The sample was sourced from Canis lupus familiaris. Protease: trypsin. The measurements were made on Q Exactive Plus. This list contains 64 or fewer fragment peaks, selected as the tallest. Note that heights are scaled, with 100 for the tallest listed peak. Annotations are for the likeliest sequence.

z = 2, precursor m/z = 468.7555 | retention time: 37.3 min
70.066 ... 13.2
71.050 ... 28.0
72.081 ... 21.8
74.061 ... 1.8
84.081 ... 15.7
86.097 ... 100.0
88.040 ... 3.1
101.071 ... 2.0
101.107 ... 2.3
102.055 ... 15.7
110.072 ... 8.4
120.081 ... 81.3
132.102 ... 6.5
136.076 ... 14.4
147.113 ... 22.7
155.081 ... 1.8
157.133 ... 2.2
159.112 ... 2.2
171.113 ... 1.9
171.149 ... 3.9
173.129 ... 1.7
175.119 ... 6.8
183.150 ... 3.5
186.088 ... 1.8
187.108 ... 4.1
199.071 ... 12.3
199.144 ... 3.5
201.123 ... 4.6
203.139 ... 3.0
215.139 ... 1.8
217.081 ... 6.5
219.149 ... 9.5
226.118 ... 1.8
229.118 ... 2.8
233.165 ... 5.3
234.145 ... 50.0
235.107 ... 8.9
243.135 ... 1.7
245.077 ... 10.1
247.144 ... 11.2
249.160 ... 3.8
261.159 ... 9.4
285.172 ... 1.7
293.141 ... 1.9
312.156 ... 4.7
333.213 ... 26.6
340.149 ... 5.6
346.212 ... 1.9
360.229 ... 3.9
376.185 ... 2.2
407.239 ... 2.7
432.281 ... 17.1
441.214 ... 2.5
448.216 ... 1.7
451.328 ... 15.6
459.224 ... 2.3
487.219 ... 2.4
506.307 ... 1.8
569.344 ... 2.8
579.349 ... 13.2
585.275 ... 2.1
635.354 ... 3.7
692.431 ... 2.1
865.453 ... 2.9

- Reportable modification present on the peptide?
  Modifications to report: none.

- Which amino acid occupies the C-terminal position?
  Lysine (K)

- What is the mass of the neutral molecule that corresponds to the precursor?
  That works out to 935.496 Da: (m/z − 1.00728) × 2.

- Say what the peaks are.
  147.113 y1
234.145 y2
333.213 y3
432.281 y4
579.349 y5
692.431 y6
245.077 b2
340.149 b3-18
487.219 b4-18
102.055 a1
217.081 a2
159.112 int(VS-28)
171.149 int(VV-28)
187.108 int(VS)
199.144 int(VV)
201.123 int(DL-28)
219.149 int(FV-28)
229.118 int(DL)
233.165 int(LF-28)
247.144 int(FV)
261.159 int(LF)
346.212 int(FVV)
360.229 int(LFV)
376.185 int(DLF)
72.081 Imm-V
84.081 Imm-K-17
86.097 Imm-L/I
88.040 Imm-D
101.107 Imm-K
120.081 Imm-F

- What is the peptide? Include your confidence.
  EDLFVVSK, confident, 99%